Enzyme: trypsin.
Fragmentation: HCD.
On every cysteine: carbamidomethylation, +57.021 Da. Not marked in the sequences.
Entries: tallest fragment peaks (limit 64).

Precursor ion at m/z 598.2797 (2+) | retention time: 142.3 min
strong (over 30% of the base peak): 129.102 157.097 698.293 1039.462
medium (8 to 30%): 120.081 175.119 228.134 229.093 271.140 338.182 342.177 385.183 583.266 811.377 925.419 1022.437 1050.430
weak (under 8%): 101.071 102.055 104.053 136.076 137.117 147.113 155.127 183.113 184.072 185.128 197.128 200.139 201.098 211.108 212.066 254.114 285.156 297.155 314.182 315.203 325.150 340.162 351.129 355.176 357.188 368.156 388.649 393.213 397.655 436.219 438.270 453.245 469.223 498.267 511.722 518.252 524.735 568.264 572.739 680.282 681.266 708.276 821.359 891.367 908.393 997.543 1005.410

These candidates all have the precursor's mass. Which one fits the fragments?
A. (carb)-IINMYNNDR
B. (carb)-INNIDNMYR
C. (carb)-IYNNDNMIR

Candidate B.

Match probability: 0.99
Marked peaks: 104.053: Imm-M, 129.102: a1, 136.076: Imm-Y, 157.097: b1, 175.119: y1, 200.139: NI-CO internal, 201.098: NN-CO internal, 228.134: NI internal, 229.093: NN internal, 254.114: b2-NH3, 271.140: b2, 338.182: y2, 342.177: NNI internal, 357.188: a3, 368.156: b3-NH3, 385.183: b3, 469.223: y3, 498.267: b4, 511.722: y8-NH3++, 583.266: y4, 680.282: y5-H2O, 681.266: y5-NH3, 698.293: y5, 811.377: y6, 908.393: y7-NH3, 925.419: y7, 1022.437: y8-NH3, 1039.462: y8